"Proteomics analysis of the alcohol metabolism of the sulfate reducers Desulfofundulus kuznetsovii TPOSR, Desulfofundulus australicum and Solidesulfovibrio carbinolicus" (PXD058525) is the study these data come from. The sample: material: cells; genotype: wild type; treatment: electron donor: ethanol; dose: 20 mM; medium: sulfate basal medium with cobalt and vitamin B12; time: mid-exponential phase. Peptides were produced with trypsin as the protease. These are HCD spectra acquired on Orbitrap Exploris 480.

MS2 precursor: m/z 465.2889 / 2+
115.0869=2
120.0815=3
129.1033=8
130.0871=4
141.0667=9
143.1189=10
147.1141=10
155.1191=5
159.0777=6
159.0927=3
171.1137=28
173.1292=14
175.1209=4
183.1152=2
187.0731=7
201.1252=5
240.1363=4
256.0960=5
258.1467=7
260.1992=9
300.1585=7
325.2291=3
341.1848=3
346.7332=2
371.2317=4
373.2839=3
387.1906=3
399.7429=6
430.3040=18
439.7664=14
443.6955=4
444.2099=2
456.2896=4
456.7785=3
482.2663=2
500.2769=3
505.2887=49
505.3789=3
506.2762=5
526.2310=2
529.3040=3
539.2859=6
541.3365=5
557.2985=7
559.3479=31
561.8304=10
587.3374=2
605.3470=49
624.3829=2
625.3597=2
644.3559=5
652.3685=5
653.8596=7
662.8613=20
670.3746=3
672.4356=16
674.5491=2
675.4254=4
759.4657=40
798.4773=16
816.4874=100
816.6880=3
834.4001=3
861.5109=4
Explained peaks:
m/z 816.49: y8
m/z 759.47: y7
m/z 559.35: y5
m/z 171.11: b2
m/z 430.30: y4
m/z 672.44: y6
m/z 798.48: y8-H2O
m/z 173.13: int(SL-CO)
m/z 143.12: a2
m/z 147.11: y1
m/z 260.20: y2
m/z 129.10: y1-H2O
m/z 557.30: b6
m/z 300.16: int(LEG)
m/z 258.15: b3
m/z 187.07: int(EG)
m/z 159.08: int(EG-CO)
m/z 399.74: y8-H2O^2
m/z 539.29: b6-H2O
m/z 652.37: b7-H2O
m/z 201.13: int(SL)
m/z 541.34: y5-H2O
m/z 456.29: precursor-H2O^2
m/z 371.23: b4
m/z 130.09: y1-NH3
m/z 240.14: b3-H2O
m/z 387.19: int(GSLE)
m/z 373.28: y3
m/z 670.37: b7
m/z 456.78: precursor-NH3^2
m/z 500.28: b5
m/z 529.30: a6
m/z 482.27: b5-H2O
m/z 183.12: int(SL-H2O)
Ranking:
- LGSLEGLLK, very high, 99%
Formula: C42H76N10O13
Precursor mass error: +4.2 ppm
Explained intensity: 63%
Observed mass: 928.563 Da